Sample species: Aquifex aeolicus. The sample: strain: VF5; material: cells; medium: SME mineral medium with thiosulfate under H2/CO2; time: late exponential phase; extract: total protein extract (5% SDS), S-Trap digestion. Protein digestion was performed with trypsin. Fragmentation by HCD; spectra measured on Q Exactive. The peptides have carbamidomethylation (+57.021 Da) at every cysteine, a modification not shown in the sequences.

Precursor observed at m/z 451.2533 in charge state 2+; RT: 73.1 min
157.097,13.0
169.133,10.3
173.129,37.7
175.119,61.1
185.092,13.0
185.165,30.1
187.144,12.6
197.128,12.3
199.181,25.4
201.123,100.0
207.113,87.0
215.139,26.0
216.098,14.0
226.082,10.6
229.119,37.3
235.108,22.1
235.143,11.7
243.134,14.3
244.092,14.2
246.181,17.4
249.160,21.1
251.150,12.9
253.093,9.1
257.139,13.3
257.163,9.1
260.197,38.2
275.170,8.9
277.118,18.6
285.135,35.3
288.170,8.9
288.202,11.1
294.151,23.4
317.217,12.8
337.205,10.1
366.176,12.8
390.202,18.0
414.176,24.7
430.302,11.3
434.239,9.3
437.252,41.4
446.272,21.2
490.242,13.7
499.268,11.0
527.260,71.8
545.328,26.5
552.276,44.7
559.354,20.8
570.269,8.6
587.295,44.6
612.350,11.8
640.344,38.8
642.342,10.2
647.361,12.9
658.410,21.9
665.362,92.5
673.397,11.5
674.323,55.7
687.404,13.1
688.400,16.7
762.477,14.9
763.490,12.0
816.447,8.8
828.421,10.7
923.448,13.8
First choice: NELDLGIK (0.85)
PTMs: none
Formula: C39H68N10O14
Intensity explained: 10%
Cleavages seen: 5 of 7
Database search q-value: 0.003
Taxon: Aquifex aeolicus
Residues the ladder does not order: N1-E2, I7-K8
Interpreted peaks:
a2: 216.098
b2-H2O: 226.082
b2: 244.092
y2: 260.197
y3: 317.217
y4: 430.302
y5: 545.328
y6: 658.410